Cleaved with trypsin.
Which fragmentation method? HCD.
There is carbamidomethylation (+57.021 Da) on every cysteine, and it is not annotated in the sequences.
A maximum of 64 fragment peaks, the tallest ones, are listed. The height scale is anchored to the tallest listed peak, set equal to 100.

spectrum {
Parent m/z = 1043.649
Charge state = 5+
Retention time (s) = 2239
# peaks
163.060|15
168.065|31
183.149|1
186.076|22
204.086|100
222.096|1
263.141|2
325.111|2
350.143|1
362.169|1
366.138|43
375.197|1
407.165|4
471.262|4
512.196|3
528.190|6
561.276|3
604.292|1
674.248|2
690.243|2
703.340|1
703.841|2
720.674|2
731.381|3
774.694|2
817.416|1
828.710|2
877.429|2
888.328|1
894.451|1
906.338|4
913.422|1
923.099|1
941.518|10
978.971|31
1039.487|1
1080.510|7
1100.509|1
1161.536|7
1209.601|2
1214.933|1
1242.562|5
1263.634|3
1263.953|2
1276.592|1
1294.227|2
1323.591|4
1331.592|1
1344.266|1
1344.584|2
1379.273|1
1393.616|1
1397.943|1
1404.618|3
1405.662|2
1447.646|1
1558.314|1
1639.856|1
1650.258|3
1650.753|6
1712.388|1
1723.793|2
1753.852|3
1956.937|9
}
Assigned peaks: no ion series assigned
Candidates: no peptide assigned